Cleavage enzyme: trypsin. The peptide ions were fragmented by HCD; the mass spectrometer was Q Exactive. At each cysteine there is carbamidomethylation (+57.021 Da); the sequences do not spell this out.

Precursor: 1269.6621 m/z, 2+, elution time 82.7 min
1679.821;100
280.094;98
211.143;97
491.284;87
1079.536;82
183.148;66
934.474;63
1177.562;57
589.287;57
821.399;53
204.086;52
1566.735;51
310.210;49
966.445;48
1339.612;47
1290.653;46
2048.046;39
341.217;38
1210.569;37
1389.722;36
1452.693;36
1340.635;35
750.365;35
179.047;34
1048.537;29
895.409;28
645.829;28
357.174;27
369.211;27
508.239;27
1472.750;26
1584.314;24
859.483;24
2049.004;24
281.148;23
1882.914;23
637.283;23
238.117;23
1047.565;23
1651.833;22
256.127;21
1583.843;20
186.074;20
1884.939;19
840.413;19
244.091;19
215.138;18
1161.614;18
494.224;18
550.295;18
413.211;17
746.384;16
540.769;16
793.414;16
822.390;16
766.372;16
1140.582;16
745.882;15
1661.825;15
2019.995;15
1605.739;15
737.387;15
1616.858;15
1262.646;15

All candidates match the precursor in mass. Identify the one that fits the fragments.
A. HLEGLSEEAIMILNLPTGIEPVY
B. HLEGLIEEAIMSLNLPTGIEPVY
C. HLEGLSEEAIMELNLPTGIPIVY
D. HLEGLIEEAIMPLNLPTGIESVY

Option C. b and y ions that find a matching peak: 7 for A, 2 for B, 14 for C and 2 for D.

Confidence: 0.99
Assignments: y2 +VY 281.148, y4 +PI 491.284, y8 859.483, b5 550.295, b7 +SE 766.372, b8 +E 895.409, b9 +A 966.445, b10 +I 1079.536, b11 +M 1210.569, b12 +E 1339.612, b13 +L 1452.693, b14 +N 1566.735, b15 +L 1679.821, b15++ 840.413, y17-NH3 1884.939, a15 1651.833, internal PTG-H2O 238.117, internal PTG 256.127, internal PIV 310.210, internal LNL 341.217, internal ELN 357.174, internal LPTG 369.211